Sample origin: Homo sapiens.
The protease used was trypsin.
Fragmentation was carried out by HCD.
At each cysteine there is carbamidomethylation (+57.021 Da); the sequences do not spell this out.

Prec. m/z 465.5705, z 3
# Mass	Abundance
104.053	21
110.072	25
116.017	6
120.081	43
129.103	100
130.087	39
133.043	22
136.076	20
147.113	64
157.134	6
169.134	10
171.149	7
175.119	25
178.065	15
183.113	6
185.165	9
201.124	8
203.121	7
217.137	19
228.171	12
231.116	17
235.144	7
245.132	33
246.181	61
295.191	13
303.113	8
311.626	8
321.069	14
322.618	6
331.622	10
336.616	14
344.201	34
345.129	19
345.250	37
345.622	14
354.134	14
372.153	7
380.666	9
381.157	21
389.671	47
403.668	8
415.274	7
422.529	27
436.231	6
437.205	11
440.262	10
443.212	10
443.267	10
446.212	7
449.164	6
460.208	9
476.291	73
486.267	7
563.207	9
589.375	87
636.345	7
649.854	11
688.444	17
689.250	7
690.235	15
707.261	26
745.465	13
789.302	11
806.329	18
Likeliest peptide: CCKNSGVLMVVK [99%]
Modifications: only the fixed ones
Elemental formula: C57H103N17O17S3
Theoretical neutral mass: 1393.6880 Da
Intensity explained: 67%
Bonds covered: 10 of 11
Protein match: COX assembly mitochondrial protein homolog (CMC1, Q7Z7K0)
Species: Homo sapiens
Marked peaks:
* 104.053 = imm. M
* 129.103 = y1-H2O
* 130.087 = y1-NH3
* 133.043 = a1
* 147.113 = y1
* 203.121 = int MV-CO
* 217.137 = int LM-CO
* 228.171 = y2-H2O
* 231.116 = int MV
* 245.132 = int LM
* 246.181 = y2
* 295.191 = y5²⁺
* 321.069 = b2
* 344.201 = int VLM
* 345.129 = b6-H2O²⁺
* 345.250 = y3
* 345.622 = b6-NH3²⁺
* 354.134 = b6²⁺
* 403.668 = b7²⁺
* 443.267 = int VLMV
* 449.164 = b3
* 460.208 = b8²⁺
* 476.291 = y4
* 563.207 = b4
* 589.375 = y5
* 688.444 = y6
* 689.250 = b6-H2O
* 690.235 = b6-NH3
* 707.261 = b6
* 745.465 = y7
* 789.302 = b7-NH3
* 806.329 = b7